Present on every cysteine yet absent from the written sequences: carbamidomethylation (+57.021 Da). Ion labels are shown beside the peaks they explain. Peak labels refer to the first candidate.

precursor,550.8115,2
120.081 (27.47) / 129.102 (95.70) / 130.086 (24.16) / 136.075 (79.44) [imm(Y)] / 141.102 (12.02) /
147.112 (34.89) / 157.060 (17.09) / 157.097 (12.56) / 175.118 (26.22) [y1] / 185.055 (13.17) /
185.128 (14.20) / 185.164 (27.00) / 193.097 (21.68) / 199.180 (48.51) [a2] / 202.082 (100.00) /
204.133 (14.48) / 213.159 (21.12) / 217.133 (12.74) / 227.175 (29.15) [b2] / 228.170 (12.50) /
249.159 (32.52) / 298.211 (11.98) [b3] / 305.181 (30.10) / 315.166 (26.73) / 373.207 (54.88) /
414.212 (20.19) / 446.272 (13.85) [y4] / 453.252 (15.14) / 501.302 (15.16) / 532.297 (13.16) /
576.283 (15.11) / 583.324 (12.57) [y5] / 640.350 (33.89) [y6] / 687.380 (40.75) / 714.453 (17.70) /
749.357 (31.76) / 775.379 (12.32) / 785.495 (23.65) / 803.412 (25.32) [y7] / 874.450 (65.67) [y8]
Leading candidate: LIAYGHLTGR 0.99
Modified residues: none
Molecular formula: C50H81N15O13
Theoretical neutral mass: 1099.6138 Da
Precursor mass error: -4.9 ppm
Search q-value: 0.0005
From protein: Brefeldin A-inhibited guanine nucleotide-exchange protein 1 (Arfgef1, G3X9K3)
Neutral mass: 1099.608 Da
Residues whose order the peaks leave open: L7-G9

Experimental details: The sample analysed here came from Mus musculus. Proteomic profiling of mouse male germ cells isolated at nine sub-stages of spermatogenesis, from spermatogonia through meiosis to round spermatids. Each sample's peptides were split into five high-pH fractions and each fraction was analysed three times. Recorded for this sample: material: male germ cells; fraction: fraction 5. Enzyme used for proteolysis: trypsin. Which instrument and fragmentation? Q Exactive HF and HCD.